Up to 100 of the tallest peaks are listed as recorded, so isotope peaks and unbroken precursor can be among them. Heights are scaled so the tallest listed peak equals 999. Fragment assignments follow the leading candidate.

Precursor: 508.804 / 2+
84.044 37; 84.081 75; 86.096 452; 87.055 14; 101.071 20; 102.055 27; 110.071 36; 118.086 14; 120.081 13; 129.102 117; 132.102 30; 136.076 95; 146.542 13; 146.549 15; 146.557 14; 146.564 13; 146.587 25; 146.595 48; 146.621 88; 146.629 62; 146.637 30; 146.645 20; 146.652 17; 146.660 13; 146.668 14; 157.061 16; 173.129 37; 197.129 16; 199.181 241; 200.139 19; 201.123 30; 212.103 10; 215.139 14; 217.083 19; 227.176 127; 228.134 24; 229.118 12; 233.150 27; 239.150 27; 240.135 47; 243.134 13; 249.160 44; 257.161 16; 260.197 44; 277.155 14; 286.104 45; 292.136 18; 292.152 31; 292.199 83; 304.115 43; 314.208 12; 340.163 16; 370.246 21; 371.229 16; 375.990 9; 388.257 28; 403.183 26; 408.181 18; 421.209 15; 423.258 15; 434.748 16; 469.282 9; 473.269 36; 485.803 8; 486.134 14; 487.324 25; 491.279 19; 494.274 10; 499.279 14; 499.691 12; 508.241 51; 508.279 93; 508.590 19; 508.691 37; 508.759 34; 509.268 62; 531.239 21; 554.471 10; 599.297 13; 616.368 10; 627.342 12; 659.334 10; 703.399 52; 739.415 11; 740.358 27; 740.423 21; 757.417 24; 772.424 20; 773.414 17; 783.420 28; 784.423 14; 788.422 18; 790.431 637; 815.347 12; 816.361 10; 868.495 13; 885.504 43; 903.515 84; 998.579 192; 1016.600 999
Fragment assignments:
prec+: 1016.60
y(7)+: 790.43
imm(L/I): 86.10
a(2)+: 199.18
b(2)+: 227.18
y(8)+: 903.52
imm(K-NH3): 84.08
y(6)+: 703.40
internal SSE-H2O: 286.10
y(2)+: 260.20
internal SSE: 304.12
b(8)+: 885.50
imm(E-H2O): 84.04
y(1)+: 132.10
y(3)+: 388.26
imm(E): 102.06
internal SSEV: 403.18
y(4)+: 487.32
b(7)+: 757.42
y(3)-H2O+: 370.25
imm(Q): 101.07
y(7)-H2O+: 772.42
y(3)-NH3+: 371.23
b(3)+: 314.21
y(5)+: 616.37
Proposed peptides: {"LLSSEVQKL": 0.99}
Molecular formula: C45H81N11O15; Theoretical neutral mass: 1015.5914 Da; Matched intensity: 60%; Bond coverage: 8 of 8; Protein: Cytoplasmic dynein 2 heavy chain 1 (DYNC2H1, Q8NCM8); Location: 4106-4114; Protein's organism: Homo sapiens

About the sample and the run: The origin of the sample is Homo sapiens. Sample conditions: run type: fraction series; strain: SK-N-MC expressing HLA-A*02:01; material: cells; health: Ewing sarcoma; treatment: untreated; extract: HLA class I peptides (bb7.2 immunoprecipitation); fraction: 9. The workflow contained no protease digestion step. Acquisition was done on Orbitrap Fusion.